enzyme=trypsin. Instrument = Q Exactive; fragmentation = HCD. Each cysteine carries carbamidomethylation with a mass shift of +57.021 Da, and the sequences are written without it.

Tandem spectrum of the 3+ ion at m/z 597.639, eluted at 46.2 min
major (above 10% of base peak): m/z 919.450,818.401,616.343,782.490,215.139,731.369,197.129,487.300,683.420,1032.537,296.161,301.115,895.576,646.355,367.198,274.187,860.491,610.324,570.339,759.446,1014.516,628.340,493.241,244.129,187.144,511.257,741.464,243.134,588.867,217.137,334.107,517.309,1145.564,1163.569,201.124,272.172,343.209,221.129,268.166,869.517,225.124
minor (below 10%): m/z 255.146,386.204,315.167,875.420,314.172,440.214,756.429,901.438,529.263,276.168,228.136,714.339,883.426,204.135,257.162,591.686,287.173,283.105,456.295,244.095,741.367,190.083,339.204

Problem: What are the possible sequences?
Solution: ELAASGVMLTSDENVVR [confident, 99%]

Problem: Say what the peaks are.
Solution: 215.139 = a2; 225.124 = b2-H2O; 243.134 = b2; 244.095 = int. EN; 244.129 = int. SGV; 257.162 = y2-NH3; 274.187 = y2; 296.161 = b3-H2O; 314.172 = b3; 315.167 = int. ASGV; 367.198 = b4-H2O; 487.300 = y4; 511.257 = b6-H2O; 529.263 = b6; 610.324 = b7-H2O; 616.343 = y5; 714.339 = y6-NH3; 731.369 = y6; 741.367 = b8-H2O; 818.401 = y7; 901.438 = y8-H2O; 919.450 = y8; 1014.516 = y9-H2O; 1032.537 = y9; 1145.564 = y10-H2O; 1163.569 = y10
Likely co-fragmented peptide: DGQIVLNIAPR (2+), giving 272.172 = y2; 301.115 = b3; 343.209 = y3; 456.295 = y4; 570.339 = y5; 683.420 = y6; 782.490 = y7; 895.576 = y8